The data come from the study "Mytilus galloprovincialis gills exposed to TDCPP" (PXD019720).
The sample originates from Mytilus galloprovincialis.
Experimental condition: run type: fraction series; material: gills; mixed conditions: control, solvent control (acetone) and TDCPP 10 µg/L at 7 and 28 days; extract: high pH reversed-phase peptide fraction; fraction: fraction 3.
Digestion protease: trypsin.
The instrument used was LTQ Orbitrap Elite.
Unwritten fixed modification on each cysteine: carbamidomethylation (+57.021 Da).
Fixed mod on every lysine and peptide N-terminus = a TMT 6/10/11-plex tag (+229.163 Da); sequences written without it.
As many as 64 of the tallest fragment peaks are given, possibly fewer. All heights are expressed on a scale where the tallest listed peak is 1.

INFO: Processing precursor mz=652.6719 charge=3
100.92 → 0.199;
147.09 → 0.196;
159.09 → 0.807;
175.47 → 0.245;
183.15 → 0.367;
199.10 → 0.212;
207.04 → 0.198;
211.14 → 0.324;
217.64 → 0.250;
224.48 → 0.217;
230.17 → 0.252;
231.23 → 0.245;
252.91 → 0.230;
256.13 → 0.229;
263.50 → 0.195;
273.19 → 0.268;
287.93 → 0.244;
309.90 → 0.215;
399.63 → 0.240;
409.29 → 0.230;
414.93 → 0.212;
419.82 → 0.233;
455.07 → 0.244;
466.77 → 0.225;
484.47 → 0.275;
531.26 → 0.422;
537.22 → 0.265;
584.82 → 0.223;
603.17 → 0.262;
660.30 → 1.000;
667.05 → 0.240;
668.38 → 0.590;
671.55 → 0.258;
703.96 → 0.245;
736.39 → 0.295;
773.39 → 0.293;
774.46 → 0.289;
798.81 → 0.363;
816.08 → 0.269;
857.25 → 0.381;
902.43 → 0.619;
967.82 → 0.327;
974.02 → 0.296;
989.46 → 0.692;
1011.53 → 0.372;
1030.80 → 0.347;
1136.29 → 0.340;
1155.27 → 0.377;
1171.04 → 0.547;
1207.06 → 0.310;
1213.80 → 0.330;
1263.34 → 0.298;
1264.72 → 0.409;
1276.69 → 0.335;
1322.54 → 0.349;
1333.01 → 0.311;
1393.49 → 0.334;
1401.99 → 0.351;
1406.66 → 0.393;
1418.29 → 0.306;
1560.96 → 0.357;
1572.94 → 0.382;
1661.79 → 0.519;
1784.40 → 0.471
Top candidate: DADELESWIYEK
Reliability: 0.99
Modifications: only the fixed ones | Chemical formula: C83[13C]8H136N16[15N]2O29 | Monoisotopic mass: 1954.9930 Da | Error: +0.5 ppm | Explained intensity: 22% | From protein: Spectrin alpha (MGAL_10B045158, A0A8B6D810) | Location: 55-66 | Species: Mytilus galloprovincialis | Measured neutral mass: 1954.994 Da
Identified fragments: 159.09 is immonium W, 230.17 is cleaved tag, 531.26 is b3+, 660.30 is b4+, 668.38 is y3+, 773.39 is b5+, 902.43 is b6+, 989.46 is b7+